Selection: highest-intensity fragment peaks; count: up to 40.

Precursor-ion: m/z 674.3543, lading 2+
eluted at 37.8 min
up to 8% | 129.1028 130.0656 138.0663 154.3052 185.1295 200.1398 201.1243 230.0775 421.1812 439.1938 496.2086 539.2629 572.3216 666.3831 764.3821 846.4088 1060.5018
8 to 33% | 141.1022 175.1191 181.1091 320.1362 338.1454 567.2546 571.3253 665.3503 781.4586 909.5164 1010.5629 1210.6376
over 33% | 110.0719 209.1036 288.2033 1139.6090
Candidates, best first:
1) HAETGAPLPADLR	very high
Precursor error: -0.2 ppm
Intensity explained: 88%
Species: Paracoccus denitrificans
Marked peaks:
175.1191 → y1
288.2033 → y2
571.3253 → y5
781.4586 → y7
909.5164 → y9
1010.5629 → y10
1139.6090 → y11
1210.6376 → y12
209.1036 → b2
338.1454 → b3
439.1938 → b4
567.2546 → b6
1060.5018 → b11
320.1362 → b3-H2O
421.1812 → b4-H2O
181.1091 → a2
665.3503 → precursor-H2O^2+
110.0719 → immonium H

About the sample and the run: The sample was sourced from Paracoccus denitrificans PD1222. Experimental condition: strain: PD1222; material: cells; time: mid-exponential phase; extract: SDS lysate, tryptic peptides (SP3). Digestion enzyme: trypsin. The mass spectrometer used for acquisition was Q Exactive.